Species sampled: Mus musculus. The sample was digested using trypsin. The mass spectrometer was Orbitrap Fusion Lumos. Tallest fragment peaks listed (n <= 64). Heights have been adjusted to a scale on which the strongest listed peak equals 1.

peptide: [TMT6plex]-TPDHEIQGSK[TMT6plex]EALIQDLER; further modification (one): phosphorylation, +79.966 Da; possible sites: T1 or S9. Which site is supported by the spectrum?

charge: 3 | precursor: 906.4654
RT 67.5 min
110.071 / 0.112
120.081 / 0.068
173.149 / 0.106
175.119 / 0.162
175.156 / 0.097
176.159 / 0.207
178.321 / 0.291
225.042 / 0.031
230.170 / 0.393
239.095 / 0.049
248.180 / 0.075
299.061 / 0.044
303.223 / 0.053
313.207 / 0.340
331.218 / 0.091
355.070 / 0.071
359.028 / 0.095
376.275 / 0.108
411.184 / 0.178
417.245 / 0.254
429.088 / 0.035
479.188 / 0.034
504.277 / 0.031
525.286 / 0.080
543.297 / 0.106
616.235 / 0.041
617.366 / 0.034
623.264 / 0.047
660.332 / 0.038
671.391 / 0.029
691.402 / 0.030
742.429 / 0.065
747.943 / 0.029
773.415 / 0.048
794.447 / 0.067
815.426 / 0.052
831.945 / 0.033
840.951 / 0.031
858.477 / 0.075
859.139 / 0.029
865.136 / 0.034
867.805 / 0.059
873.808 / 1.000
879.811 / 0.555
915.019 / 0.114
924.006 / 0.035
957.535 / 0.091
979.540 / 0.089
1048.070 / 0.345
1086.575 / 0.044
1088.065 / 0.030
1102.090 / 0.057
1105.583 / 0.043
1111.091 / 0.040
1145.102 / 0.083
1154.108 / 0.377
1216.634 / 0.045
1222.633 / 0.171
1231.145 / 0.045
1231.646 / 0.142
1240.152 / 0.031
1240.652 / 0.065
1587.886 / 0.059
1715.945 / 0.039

The site of modification is T1; the peptide is [TMT6plex]-T[Phospho]PDHEIQGSK[TMT6plex]EALIQDLER. The ions b1+ at 411.184, y16++ at 1048.070 and y18++ at 1154.108 fit T1 and not S9.

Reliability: 0.99
Annotation:
110.071	H immonium
175.119	y1+
230.170	cleaved tag
411.184	b1+
417.245	y3+
479.188	int PDHE
525.286	b3-H3PO4+
623.264	b3+
660.332	y5+
773.415	y6+
794.447	y12++
831.945	b11-H3PO4++
858.477	y13++
873.808	precursor-H3PO4+++
915.019	y14++
924.006	b13-H3PO4++
957.535	y8+
979.540	y15++
1048.070	y16++
1086.575	y9+
1102.090	b16-H3PO4++
1105.583	y17++
1145.102	y18-H2O++
1154.108	y18++
1587.886	y12+
1715.945	y13+